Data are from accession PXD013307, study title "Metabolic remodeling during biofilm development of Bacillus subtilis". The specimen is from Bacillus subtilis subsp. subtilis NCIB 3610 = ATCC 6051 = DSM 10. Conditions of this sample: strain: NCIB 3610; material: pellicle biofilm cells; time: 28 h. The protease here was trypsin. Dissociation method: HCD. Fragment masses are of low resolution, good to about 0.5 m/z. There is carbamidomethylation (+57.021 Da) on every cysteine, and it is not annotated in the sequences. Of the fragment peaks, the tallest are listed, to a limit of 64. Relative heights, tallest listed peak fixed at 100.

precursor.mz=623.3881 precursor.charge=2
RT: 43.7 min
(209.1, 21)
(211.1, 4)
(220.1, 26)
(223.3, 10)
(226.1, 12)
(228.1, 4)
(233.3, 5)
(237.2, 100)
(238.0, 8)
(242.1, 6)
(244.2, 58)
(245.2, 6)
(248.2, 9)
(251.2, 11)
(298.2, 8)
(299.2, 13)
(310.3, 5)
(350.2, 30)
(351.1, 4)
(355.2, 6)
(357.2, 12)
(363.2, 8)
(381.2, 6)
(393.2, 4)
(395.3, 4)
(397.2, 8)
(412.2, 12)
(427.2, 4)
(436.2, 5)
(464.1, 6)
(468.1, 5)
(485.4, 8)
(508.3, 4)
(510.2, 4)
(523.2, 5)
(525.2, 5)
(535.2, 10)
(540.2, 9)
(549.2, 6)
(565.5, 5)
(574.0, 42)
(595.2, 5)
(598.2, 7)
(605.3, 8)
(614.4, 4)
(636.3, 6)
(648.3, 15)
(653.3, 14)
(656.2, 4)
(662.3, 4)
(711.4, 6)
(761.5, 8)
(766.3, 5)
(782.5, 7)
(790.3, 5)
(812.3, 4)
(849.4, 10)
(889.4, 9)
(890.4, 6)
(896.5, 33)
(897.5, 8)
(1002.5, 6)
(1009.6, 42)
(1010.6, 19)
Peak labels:
244.2 → y(2)
357.2 → y(3)
485.4 → y(4)
711.4 → y(6)
782.5 → y(7)
896.5 → y(8)
1009.6 → y(9)
574.0 → y(10)^2
237.2 → b(2)
350.2 → b(3)
464.1 → b(4)
535.2 → b(5)
648.3 → b(6)
761.5 → b(7)
889.4 → b(8)
1002.5 → b(9)
226.1 → y(2)-18
468.1 → y(4)-17
209.1 → a(2)
436.2 → a(4)
614.4 → prec-18^2
351.1 → b(3) isotope
890.4 → b(8) isotope
897.5 → y(8) isotope
1010.6 → y(9) isotope
Top hit: VHINALLQLPK
Match confidence: 99%
Lower-ranked matches: none close
Protein match: Uncharacterized protein YtxK (ytxK, P37876) | Protein positions: 262-272 | Taxon: Bacillus subtilis | Observed mass: 1244.762 Da | Residues whose order the peaks leave open: P10-K11